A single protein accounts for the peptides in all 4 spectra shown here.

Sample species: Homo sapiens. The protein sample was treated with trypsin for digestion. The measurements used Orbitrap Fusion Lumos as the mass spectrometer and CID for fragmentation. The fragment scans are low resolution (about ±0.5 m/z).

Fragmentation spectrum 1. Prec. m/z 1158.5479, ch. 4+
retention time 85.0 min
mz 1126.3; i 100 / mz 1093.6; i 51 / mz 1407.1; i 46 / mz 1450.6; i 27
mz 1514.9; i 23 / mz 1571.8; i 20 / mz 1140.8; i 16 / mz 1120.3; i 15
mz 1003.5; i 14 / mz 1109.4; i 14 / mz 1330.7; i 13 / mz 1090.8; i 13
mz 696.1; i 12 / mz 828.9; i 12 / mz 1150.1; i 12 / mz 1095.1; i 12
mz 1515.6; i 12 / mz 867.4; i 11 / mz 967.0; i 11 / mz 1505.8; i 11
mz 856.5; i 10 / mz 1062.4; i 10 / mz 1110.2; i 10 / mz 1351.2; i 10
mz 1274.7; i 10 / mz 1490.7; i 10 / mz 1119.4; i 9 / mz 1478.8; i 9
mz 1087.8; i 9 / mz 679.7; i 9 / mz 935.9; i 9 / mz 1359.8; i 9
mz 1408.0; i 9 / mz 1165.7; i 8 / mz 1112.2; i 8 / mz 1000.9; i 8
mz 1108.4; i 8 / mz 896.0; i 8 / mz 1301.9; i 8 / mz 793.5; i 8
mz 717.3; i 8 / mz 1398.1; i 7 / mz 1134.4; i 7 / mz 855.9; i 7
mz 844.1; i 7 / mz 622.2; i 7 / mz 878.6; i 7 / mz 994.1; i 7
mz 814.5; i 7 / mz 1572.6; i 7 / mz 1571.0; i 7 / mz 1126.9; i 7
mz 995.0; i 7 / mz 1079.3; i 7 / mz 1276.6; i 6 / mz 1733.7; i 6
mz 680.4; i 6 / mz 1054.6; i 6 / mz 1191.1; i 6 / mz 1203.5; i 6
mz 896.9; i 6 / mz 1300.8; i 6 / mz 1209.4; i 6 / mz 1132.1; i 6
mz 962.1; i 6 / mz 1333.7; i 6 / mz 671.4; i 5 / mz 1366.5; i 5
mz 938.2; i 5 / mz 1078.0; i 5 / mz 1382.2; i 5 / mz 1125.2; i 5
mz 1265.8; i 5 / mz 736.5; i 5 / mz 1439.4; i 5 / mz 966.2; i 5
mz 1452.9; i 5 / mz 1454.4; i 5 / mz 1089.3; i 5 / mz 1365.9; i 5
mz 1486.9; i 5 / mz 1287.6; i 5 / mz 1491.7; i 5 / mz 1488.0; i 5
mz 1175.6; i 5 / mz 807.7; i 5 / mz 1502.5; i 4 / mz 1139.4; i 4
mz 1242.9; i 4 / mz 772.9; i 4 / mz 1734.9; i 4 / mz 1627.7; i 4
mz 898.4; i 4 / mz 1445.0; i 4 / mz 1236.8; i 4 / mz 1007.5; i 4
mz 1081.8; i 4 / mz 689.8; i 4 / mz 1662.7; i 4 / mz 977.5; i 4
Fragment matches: 622.2 b3; 696.1 y6; 856.5 b5; 867.4 y20^3 or b13^2; 898.4 y8; 1003.5 b6; 1108.4 y10; 1119.4 y27^3; 1126.3 y17^2; 1276.6 b9; 1300.8 y20^2; 1407.1 y22^2; 1450.6 y23^2; 1490.7 b11; 1491.7 b11+i; 1505.8 y24-18^2; 1514.9 y24^2
Sequence: [TMTpro]-MADSFFGTDTILESPDDFSQHDQDK[TMTpro]SPLSDSGFETR
Est. probability: 99%

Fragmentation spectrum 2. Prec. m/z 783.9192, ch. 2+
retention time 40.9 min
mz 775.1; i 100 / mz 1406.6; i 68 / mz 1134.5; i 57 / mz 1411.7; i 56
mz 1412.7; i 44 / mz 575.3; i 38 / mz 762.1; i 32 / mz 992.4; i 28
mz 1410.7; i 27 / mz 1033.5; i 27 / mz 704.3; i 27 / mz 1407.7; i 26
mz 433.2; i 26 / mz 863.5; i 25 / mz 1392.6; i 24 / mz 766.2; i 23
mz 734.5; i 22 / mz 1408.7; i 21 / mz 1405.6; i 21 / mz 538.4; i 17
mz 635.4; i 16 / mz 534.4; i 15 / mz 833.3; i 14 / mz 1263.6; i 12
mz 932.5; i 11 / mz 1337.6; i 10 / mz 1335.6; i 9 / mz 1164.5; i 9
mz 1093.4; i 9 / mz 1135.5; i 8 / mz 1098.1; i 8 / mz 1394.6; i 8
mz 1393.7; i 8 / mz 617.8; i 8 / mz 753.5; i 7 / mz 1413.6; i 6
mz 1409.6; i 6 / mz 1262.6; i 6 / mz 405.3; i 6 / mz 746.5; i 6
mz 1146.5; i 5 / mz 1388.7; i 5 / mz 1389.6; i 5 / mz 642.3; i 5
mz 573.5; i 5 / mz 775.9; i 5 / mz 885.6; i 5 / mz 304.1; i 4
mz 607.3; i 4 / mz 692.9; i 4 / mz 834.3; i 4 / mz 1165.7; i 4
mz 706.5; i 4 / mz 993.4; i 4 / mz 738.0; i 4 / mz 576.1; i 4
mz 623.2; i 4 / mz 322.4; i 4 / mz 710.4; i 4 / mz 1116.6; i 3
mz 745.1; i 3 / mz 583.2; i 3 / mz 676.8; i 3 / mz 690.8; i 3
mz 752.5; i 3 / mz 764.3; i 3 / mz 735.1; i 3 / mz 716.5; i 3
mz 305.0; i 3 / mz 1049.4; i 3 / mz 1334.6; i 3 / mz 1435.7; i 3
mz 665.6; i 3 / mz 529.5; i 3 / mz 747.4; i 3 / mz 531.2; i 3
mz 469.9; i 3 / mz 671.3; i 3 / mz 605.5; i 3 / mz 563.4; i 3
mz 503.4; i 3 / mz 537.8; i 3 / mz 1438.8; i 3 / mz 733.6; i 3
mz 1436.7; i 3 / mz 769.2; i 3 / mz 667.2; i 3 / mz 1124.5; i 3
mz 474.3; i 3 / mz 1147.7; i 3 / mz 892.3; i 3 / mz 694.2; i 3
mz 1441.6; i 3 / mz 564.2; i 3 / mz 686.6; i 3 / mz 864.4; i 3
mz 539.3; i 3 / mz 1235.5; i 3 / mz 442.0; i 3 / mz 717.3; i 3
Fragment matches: 304.1 y2; 405.3 a1; 433.2 b1; 474.3 y4; 534.4 b2; 575.3 y5; 607.3 a3; 635.4 b3; 704.3 y6; 706.5 a4; 716.5 b4-18; 734.5 b4; 775.1 precursor-18^2; 833.3 y7; 834.3 y7+i; 863.5 b5; 864.4 b5+i; 932.5 y8; 992.4 b6; 993.4 b6+i; 1033.5 y9; 1134.5 y10; 1135.5 y10+i; 1146.5 b8-18; 1164.5 b8; 1165.7 b8+i; 1263.6 b9; 1392.6 b10; 1393.7 b10+i
Sequence: [TMTpro]-QTTVEETAVER
Est. probability: 99%

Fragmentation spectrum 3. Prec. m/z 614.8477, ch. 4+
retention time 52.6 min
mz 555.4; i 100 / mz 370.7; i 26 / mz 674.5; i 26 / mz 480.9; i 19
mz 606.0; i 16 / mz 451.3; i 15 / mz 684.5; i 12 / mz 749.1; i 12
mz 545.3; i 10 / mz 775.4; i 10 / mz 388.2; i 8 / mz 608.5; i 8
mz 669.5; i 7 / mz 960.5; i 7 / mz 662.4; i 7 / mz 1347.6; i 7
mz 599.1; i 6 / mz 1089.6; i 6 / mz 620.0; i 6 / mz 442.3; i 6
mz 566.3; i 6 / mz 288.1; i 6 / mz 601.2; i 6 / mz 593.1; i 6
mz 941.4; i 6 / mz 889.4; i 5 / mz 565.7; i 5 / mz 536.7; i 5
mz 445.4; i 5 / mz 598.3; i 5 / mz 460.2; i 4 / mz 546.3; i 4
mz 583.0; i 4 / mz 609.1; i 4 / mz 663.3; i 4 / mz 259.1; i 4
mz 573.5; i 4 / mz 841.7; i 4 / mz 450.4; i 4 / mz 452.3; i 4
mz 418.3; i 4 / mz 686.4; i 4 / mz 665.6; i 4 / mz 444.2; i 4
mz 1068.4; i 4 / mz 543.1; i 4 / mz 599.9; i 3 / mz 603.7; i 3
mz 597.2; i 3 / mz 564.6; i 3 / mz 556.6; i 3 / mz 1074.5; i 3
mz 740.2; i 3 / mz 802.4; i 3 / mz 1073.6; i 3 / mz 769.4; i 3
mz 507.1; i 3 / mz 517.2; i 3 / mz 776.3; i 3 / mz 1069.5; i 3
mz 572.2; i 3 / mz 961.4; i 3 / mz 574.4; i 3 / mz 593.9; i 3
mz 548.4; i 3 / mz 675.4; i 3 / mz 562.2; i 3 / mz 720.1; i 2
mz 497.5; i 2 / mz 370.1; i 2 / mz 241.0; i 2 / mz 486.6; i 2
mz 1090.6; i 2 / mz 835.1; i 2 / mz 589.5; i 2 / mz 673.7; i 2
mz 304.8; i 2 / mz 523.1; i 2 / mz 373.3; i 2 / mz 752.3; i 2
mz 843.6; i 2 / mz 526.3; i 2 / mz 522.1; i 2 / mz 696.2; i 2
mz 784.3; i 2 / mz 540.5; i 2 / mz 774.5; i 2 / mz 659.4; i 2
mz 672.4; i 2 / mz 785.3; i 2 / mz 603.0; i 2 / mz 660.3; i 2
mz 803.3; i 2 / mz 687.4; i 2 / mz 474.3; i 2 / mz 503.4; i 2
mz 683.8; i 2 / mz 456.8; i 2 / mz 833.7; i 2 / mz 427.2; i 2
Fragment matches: 451.3 y1; 452.3 y1+i; 480.9 b6^2; 545.3 b7^2; 555.4 y4^2; 662.4 b3; 663.3 b3+i; 674.5 b9^2; 684.5 y6^2; 749.1 y7^2; 775.4 b4; 776.3 b4+i; 960.5 b6; 961.4 b6+i; 1089.6 b7; 1090.6 b7+i; 1347.6 b9
Sequence: [TMTpro]-DLEINAEEEPEK[TMTpro]K[TMTpro]
Est. probability: 99%

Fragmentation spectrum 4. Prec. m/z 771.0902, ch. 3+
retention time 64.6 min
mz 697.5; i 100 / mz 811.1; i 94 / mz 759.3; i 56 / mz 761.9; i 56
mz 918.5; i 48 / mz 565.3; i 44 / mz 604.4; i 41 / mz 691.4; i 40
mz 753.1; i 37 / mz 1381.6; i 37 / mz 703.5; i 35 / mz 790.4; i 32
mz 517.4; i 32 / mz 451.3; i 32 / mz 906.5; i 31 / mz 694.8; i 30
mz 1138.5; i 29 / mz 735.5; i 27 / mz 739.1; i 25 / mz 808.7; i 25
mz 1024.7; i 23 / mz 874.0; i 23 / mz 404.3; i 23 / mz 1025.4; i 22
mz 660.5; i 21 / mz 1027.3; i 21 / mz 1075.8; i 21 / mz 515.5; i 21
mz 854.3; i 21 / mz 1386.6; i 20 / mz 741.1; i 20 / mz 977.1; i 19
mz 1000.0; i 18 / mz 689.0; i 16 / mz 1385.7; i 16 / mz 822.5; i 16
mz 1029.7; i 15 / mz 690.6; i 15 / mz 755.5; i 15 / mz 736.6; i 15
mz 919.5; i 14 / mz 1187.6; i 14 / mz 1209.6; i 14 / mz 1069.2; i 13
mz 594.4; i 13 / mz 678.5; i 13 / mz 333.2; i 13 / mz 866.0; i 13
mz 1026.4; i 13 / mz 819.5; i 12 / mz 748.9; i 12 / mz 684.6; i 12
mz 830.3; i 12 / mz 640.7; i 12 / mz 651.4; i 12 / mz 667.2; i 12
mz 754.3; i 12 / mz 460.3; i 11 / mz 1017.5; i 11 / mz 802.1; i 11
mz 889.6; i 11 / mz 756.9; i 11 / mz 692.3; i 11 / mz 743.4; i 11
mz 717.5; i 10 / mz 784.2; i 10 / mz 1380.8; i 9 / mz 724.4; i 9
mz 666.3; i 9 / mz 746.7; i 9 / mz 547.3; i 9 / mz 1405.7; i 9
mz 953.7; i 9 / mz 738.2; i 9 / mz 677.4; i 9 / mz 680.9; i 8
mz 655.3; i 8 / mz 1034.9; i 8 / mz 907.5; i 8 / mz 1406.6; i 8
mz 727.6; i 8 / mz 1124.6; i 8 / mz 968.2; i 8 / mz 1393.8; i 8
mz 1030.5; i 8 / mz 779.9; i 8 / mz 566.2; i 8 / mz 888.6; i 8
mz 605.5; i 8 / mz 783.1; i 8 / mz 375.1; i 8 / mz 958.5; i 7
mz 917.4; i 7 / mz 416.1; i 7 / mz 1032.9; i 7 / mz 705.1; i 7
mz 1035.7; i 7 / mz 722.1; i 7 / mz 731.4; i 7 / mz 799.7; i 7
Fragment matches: 460.3 y4; 517.4 y5; 604.4 y6 or b3; 655.3 y12^2; 691.4 y7 or b4; 697.5 b10^2; 703.5 y13^2; 790.4 y8; 802.1 b12-18^2 or y15-18^2; 811.1 y15^2 or b12^2; 819.5 b5; 888.6 b6-18; 906.5 b6; 907.5 b6+i; 917.4 b15-18^2; 918.5 y9; 919.5 y9+i; 953.7 y18^2; 968.2 b16-18^2; 977.1 b16^2; 1024.7 b17-18^2; 1069.2 b18^2; 1393.8 b10; 1405.7 y13; 1406.6 y13+i
Sequence: [TMTpro]-TVVSQSPYNIQVSSGTLAR
Est. probability: 99%

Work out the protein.
Ankyrin-3 (ANK3, Q12955).